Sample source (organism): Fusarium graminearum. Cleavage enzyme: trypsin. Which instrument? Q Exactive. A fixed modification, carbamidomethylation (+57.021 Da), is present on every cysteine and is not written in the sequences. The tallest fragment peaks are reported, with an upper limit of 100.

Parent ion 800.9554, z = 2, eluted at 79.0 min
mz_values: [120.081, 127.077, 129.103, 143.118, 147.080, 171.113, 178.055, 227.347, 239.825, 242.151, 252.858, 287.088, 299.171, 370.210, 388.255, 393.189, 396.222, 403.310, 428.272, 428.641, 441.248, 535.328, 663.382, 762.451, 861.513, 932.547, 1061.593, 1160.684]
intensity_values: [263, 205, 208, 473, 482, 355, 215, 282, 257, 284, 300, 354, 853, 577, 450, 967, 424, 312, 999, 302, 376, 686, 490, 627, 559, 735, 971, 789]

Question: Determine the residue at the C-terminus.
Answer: The residue is lysine (K).

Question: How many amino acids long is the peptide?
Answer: It has 15 residues.

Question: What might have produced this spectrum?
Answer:
1. GIQAAVEAVVQFLQK, firm

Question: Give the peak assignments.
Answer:
1061.593,y9
299.171,b3
1160.684,y10
932.547,y8
535.328,y4
762.451,y6
370.210,b4
861.513,y7
663.382,y5
143.118,a2
388.255,y3
441.248,b5
171.113,b2
242.151,int(IQ)
120.081,F immonium
129.103,y1-H2O

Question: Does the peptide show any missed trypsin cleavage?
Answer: It has none.

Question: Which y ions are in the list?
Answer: y3, y4, y5, y6, y7, y8, y9 and y10.

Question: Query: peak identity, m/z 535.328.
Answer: m/z: 535.328 | Ion: y4 | Description: the last 4 residues (FLQK), charge 1+

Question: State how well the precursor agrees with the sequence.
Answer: The calculated m/z comes out at 800.9565, for an error of -1.4 ppm.